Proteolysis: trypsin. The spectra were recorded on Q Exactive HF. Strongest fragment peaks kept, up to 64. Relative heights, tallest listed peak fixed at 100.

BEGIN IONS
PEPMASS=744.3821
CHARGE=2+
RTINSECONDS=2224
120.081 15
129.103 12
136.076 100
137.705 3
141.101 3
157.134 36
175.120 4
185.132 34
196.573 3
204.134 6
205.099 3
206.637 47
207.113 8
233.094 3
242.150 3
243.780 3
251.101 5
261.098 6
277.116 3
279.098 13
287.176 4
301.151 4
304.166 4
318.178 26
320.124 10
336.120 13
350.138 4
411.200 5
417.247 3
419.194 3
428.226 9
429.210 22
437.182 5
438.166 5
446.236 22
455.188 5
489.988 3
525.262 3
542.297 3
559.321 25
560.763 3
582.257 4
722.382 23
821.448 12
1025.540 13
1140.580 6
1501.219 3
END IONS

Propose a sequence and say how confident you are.
LAYDGFVYIQNGK, 99%

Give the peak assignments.
imm. F (120.081), y1-H2O (129.103), imm. Y (136.076), a2 (157.134), b2 (185.132), y2 (204.134), int GF (205.099), int IQ (242.150), int YD-CO (251.101), int YD (279.098), y3-NH3 (301.151), int GFV (304.166), y3 (318.178), int DGF (320.124), int YDG (336.120), int AYD (350.138), int DGFV (419.194), y4-H2O (428.226), y4-NH3 (429.210), y4 (446.236), y5-NH3 (542.297), y5 (559.321), y6 (722.382), y7 (821.448), y9 (1025.540), y10 (1140.580)

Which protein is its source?
DNA-directed RNA polymerase subunit Rpo1N (rpoA1, A0A5C0XPL7), residues 604 to 616; the same sequence is also encoded elsewhere (other genes: 1).

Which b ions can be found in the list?
b2.

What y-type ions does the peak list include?
y2, y3, y4, y5, y6, y7, y9 and y10.